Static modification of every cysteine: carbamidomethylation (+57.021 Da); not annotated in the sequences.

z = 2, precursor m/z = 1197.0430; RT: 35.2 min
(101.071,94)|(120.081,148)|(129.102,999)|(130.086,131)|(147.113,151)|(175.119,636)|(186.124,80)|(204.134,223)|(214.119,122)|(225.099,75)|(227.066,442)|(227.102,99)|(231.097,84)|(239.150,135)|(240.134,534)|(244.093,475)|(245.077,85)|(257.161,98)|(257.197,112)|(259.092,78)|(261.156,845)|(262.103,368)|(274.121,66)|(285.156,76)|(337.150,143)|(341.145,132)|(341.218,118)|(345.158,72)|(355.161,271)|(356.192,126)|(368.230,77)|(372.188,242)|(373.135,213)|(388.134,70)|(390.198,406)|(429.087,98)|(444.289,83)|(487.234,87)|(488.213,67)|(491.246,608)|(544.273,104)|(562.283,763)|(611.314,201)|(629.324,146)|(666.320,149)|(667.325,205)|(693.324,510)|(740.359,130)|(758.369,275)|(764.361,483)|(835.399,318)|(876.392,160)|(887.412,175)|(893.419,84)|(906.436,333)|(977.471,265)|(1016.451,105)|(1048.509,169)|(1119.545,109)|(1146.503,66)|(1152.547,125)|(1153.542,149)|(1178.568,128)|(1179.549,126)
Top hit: (+42.01)-SDQKKEEEEEAAAAAAMATEGGK (confident)
Theoretical neutral mass: 2392.0700 Da
Precursor mass error: +0.6 ppm
Matched intensity: 69%
Cleavages seen: 19 of 22
Protein: Transcription factor Sp4 (SP4, Q02446)
Taxon: Homo sapiens
Observed mass: 2392.071 Da
Peak annotations: y1 147.113 | y2 204.134 | y3 261.156 | y4 390.198 | y5 491.246 | y6 562.283 | y7 693.324 | y8 764.361 | y9 835.399 | y10 906.436 | y11 977.471 | y12 1048.509 | y13 1119.545 | b2 245.077 | b3 373.135 | b5 629.324 | b6 758.369 | b7 887.412 | b8 1016.451 | y1-H2O 129.102 | y1-NH3 130.086 | y2-H2O 186.124 | y4-H2O 372.188 | y6-H2O 544.273 | b2-H2O 227.066 | b5-H2O 611.314 | b6-H2O 740.359 | internal AAA 214.119 | internal TE 231.097 | internal DQ 244.093 | internal QK 257.161 | internal KK 257.197 | internal EE 259.092 | internal AAM 274.121 | internal AAAA 285.156 | internal AAAM 345.158 | internal EEE 388.134 | imm Q 101.071

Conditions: The sample was sourced from Homo sapiens. Sample conditions: clinical group: histologically normal; time: adult; material: CD4+ T cells; extract: basic reversed-phase peptide fractionation; method: basic reversed-phase fractionation, LTQ Orbitrap Velos; fraction: 03. Proteins were cut into peptides with trypsin. MS2 fragmentation method: HCD.